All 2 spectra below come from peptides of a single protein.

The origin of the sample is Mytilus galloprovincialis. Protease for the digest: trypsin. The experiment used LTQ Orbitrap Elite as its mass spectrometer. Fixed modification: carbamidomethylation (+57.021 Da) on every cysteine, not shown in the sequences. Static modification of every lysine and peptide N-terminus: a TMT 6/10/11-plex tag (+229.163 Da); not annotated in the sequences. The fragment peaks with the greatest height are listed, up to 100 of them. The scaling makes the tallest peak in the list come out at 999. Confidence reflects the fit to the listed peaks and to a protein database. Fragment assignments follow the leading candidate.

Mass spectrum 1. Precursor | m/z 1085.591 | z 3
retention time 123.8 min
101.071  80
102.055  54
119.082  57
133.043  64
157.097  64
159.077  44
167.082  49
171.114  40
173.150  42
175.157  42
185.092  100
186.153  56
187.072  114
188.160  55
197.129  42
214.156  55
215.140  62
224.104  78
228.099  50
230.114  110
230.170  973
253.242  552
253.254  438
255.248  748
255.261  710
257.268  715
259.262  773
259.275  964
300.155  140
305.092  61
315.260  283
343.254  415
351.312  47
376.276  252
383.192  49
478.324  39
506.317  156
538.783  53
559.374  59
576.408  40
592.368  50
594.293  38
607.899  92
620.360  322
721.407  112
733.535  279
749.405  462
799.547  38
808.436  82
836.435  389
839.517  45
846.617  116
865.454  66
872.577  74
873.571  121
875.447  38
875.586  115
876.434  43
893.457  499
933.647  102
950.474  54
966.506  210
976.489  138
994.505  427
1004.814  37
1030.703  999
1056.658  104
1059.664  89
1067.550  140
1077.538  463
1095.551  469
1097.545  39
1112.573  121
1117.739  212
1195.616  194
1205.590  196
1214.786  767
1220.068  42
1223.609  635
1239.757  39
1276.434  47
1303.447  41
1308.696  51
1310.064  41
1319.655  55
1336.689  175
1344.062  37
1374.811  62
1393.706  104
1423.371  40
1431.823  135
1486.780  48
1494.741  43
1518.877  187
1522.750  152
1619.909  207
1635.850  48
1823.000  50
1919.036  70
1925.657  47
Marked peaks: {"376.276": "y1 +K", "733.535": "y2 +K", "846.617": "y3 +L", "933.647": "y4 +S", "1030.703": "y5 +P", "1117.739": "y6 +S", "559.374": "y6^2", "1214.786": "y7 +P", "607.899": "y7^2", "1374.811": "y8 +C", "1431.823": "y9 +G", "1518.877": "y10 +S", "1619.909": "y11 +T", "343.254": "b1 +I", "506.317": "b2 +Y", "620.360": "b3 +N", "749.405": "b4 +E", "836.435": "b5 +S", "893.457": "b6 +G", "994.505": "b7 +T", "1095.551": "b8 +T", "1223.609": "b9 +Q", "1336.689": "b10 +I", "1393.706": "b11 +G", "1522.750": "b12 +E", "1635.850": "b13 +L", "875.447": "b6-H2O", "876.434": "b6-NH3", "976.489": "b7-H2O", "1077.538": "b8-H2O", "1205.590": "b9-H2O", "1319.655": "b10-NH3", "315.260": "a1", "478.324": "a2", "592.368": "a3", "721.407": "a4", "808.436": "a5", "966.506": "a7", "1067.550": "a8", "1195.616": "a9", "1308.696": "a10", "157.097": "internal PS-CO", "159.077": "internal GT", "167.082": "internal PS-H2O", "171.114": "internal IG", "185.092": "internal PS", "187.072": "internal GE", "197.129": "internal LT-H2O", "215.140": "internal LT", "230.114": "internal TQ", "300.155": "internal IGE", "305.092": "internal SGC", "839.517": "internal PSPSLK", "101.071": "imm Q", "102.055": "imm E", "133.043": "imm C(cam)", "230.170": "tag ion"}
Peptide call: IYNESGTTQIGELTSGCPSPSLKK (confidence 99%)

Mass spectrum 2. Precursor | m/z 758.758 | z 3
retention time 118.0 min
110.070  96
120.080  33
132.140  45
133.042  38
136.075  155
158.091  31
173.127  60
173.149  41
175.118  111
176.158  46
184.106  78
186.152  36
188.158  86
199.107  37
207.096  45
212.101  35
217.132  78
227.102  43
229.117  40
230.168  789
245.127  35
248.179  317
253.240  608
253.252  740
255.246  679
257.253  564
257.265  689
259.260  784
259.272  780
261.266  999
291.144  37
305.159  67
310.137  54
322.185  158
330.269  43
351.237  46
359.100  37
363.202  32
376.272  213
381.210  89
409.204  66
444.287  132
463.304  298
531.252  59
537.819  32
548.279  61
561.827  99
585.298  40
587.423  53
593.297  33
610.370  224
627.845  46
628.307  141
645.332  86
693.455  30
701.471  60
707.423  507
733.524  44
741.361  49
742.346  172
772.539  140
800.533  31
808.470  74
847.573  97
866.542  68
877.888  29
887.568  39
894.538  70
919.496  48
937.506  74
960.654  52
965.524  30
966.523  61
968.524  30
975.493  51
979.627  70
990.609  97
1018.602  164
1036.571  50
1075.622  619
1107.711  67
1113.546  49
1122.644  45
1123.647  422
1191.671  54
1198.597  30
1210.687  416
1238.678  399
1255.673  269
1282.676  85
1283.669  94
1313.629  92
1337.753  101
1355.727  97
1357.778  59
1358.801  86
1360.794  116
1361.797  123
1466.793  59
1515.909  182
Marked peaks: {"376.272": "y1 +K", "463.304": "y2 +S", "610.370": "y3 +F", "707.423": "y4 +P", "808.470": "y5 +T", "937.506": "y6 +E", "1036.571": "y7 +V", "587.423": "b1 +K", "701.471": "b2 +N", "351.237": "b2^2", "800.533": "b3 +V", "887.568": "b4 +S", "444.287": "b4^2", "1018.602": "b5 +M", "1075.622": "b6 +G", "1238.678": "b7 +Y", "1337.753": "b8 +V", "1466.793": "b9 +E", "919.496": "y6-H2O", "772.539": "a3", "990.609": "a5", "1210.687": "a7", "120.080": "imm F", "136.075": "imm Y", "230.168": "tag ion"}
Peptide call: KNVSMGYVETPFSK (confidence 99%)

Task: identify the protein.
Aminomethyltransferase (MGAL_10B086367, A0A8B6FVJ7).

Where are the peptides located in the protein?
IYNESGTTQIGELTSGCPSPSLKK (336-359), KNVSMGYVETPFSK (359-372).

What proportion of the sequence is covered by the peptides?
They cover 37 of 403 residues (9%).